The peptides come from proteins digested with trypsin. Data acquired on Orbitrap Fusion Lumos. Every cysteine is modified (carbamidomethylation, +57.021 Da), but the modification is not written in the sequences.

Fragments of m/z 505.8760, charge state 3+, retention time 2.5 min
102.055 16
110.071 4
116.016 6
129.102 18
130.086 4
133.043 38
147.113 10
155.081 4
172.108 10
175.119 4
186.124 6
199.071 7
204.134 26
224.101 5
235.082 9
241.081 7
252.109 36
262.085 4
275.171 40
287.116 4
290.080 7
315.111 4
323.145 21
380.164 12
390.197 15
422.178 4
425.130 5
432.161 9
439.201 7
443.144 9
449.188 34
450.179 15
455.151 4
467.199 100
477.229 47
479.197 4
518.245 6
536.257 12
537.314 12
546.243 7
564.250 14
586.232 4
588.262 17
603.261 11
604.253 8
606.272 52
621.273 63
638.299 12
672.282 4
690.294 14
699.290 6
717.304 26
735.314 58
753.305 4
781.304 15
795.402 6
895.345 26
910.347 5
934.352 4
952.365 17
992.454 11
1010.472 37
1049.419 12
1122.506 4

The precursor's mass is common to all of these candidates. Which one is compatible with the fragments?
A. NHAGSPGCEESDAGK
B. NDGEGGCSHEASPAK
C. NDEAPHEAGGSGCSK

The answer is A. Number of matched b and y ions: 18 for A, 1 for B and 1 for C.

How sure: high, 99%
Annotation: y(1) 147.11 | y(2) 204.13 | y(3) 275.17 | y(4) 390.20 | y(5) 477.23 | y(6) 606.27 | y(7) 735.31 | y(8) 895.35 | y(9) 952.37 | y(10) 1049.42 | b(2) 252.11 | b(3) 323.15 | b(4) 380.16 | b(5) 467.20 | b(6) 564.25 | b(7) 621.27 | b(8) 781.30 | b(9) 910.35 | y(1)-H2O 129.10 | y(1)-NH3 130.09 | y(2)-H2O 186.12 | y(6)-H2O 588.26 | y(7)-H2O 717.30 | y(9)-H2O 934.35 | b(2)-NH3 235.08 | b(5)-H2O 449.19 | b(6)-H2O 546.24 | b(7)-H2O 603.26 | a(5) 439.20 | a(6) 536.26 | a(8) 753.31 | internal PG 155.08 | internal CE-CO 262.09 | internal CE 290.08 | internal PGC 315.11 | imm(E) 102.06 | imm(H) 110.07 | imm(C(cam)) 133.04